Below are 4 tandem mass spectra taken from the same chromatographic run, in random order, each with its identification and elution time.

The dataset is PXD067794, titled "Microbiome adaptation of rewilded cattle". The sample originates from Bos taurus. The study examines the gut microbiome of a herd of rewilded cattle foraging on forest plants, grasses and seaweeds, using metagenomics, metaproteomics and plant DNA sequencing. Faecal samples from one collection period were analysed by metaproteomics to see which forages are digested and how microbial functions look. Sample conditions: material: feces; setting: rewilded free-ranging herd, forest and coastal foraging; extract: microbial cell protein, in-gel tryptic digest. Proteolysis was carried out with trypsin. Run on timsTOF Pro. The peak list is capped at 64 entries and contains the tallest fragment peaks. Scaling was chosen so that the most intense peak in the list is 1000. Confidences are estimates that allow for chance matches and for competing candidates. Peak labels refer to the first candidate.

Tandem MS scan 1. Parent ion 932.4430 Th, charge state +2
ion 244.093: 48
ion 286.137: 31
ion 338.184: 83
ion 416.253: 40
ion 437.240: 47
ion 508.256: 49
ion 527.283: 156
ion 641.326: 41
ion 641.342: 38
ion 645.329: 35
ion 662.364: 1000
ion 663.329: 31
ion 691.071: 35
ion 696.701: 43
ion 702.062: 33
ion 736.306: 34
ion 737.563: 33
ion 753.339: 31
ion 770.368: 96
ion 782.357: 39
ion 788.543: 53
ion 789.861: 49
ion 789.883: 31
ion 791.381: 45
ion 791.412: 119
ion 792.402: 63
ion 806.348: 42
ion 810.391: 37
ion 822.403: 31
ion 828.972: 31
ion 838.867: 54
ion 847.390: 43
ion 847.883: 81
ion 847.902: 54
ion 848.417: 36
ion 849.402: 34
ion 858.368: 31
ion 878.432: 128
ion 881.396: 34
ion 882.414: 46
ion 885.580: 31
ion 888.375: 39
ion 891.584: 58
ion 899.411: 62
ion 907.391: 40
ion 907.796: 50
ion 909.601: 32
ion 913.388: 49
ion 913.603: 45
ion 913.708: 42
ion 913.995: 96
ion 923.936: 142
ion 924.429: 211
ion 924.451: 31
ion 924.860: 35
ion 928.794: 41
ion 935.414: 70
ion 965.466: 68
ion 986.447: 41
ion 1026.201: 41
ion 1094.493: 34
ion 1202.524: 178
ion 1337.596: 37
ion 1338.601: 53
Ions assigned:
| m/z | ion |
|---|---|
| 338.184 | y2 |
| 662.364 | y5 |
| 791.412 | y6 |
| 878.432 | y7 |
| 965.466 | y8 |
| 1094.493 | y9 |
| 1337.596 | y11 |
| 789.883 | y13++ |
| 847.390 | y14++ |
| 286.137 | b3 |
| 527.283 | b5 |
| 641.326 | b6 |
| 770.368 | b7 |
| 899.411 | b8 |
| 986.447 | b9 |
| 1202.524 | b11 |
| 645.329 | y5-NH3 |
| 838.867 | y14-NH3++ |
| 753.339 | b7-NH3 |
| 881.396 | b8-H2O |
| 923.936 | p-NH3++ |
| 244.093 | int DQ |
| 924.429 | p-NH3++ iso1 |
| 1338.601 | y11 iso1 |
First choice: AVDQLNEQ[Deamidated]SSEPNIYR
Assignment confidence: 98%
Also possible: none close
Retention time: 32.9 min

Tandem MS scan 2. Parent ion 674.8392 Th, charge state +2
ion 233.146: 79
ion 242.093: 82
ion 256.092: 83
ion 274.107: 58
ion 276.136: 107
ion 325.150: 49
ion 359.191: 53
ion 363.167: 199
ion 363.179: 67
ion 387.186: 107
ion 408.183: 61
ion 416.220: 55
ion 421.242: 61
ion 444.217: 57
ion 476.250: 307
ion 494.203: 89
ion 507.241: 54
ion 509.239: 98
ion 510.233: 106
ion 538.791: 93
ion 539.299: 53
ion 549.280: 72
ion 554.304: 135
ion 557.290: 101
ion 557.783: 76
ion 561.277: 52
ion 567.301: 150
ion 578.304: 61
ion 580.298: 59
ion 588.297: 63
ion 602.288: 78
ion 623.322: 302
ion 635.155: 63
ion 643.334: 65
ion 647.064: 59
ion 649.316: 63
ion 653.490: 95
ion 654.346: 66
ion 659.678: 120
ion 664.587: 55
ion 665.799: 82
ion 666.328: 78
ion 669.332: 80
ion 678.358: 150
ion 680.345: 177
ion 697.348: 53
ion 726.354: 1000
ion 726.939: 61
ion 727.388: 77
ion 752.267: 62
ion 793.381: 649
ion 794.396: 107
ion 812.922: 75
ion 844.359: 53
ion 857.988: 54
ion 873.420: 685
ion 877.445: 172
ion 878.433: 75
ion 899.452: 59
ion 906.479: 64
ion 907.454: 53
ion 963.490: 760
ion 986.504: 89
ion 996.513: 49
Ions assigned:
| m/z | ion |
|---|---|
| 554.304 | y5 |
| 669.332 | y6 |
| 726.354 | y7 |
| 873.420 | y8 |
| 986.504 | y9 |
| 557.783 | y10++ |
| 363.167 | b3 |
| 476.250 | b4 |
| 623.322 | b5 |
| 680.345 | b6 |
| 666.328 | p-NH3++ |
First choice: SFQLFGS[Formyl]PPGQR
Assignment confidence: 90%
Also possible: none close
Retention time: 49.4 min

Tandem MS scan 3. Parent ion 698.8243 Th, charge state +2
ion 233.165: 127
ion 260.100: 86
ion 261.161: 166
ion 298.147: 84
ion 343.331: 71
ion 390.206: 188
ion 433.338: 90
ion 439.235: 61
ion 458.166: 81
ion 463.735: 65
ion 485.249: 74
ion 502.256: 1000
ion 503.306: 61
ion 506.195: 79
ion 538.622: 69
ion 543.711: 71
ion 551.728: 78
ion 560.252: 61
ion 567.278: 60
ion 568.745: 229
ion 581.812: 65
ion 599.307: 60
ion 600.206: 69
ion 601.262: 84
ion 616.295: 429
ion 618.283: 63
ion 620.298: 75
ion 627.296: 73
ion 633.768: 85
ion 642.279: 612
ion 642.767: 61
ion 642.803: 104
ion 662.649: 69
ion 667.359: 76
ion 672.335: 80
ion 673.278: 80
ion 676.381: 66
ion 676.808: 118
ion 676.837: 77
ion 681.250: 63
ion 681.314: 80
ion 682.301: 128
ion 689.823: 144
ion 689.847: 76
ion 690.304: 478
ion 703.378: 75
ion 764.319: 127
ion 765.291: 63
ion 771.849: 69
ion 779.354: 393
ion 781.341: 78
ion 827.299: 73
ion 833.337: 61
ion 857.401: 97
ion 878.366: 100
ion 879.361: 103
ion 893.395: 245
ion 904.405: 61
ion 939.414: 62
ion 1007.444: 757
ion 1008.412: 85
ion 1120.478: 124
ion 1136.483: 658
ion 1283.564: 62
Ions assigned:
| m/z | ion |
|---|---|
| 502.256 | y4 |
| 616.295 | y5 |
| 779.354 | y6 |
| 893.395 | y7 |
| 1007.444 | y8 |
| 1136.483 | y9 |
| 568.745 | y9++ |
| 1283.564 | y10 |
| 642.279 | y10++ |
| 261.161 | b2 |
| 390.206 | b3 |
| 618.283 | b5 |
| 781.341 | b6 |
| 633.768 | y10-NH3++ |
| 601.262 | b5-NH3 |
| 764.319 | b6-NH3 |
| 878.366 | b7-NH3 |
| 233.165 | a2 |
| 689.823 | p-H2O++ |
| 690.304 | p-NH3++ |
| 506.195 | int NNYN |
First choice: LFENNYNPQ[Deamidated]EK
Assignment confidence: 95%
Also possible: none close
Retention time: 27.2 min

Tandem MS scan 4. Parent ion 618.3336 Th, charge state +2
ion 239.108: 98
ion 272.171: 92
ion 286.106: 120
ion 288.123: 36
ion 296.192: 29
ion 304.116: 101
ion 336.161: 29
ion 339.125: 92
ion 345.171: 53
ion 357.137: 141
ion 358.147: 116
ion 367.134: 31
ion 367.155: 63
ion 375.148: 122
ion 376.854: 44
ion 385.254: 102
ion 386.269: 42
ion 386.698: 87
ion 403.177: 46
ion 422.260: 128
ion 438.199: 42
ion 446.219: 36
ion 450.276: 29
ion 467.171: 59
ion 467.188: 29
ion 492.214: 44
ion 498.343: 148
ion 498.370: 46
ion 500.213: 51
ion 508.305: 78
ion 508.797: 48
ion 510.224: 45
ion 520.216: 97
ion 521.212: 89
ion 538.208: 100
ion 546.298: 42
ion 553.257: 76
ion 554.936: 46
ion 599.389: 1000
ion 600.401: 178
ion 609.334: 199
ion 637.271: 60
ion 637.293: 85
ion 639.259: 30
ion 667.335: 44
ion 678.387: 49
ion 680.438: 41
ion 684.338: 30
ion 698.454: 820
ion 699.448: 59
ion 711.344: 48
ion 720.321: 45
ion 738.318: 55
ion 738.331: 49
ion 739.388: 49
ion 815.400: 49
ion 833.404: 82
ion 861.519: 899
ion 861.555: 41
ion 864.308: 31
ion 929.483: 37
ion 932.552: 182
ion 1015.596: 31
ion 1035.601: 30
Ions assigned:
| m/z | ion |
|---|---|
| 272.171 | y2 |
| 385.254 | y3 |
| 498.343 | y4 |
| 599.389 | y5 |
| 698.454 | y6 |
| 861.519 | y7 |
| 932.552 | y8 |
| 304.116 | b3 |
| 375.148 | b4 |
| 538.208 | b5 |
| 637.293 | b6 |
| 738.331 | b7 |
| 680.438 | y6-H2O |
| 422.260 | y7-H2O++ |
| 1015.596 | y9-H2O |
| 508.305 | y9-H2O++ |
| 508.797 | y9-NH3++ |
| 286.106 | b3-H2O |
| 357.137 | b4-H2O |
| 720.321 | b7-H2O |
| 833.404 | b8-H2O |
| 609.334 | p-H2O++ |
First choice: SDTAYVTLIPR
Assignment confidence: 99%
Also possible: none close
Retention time: 46.9 min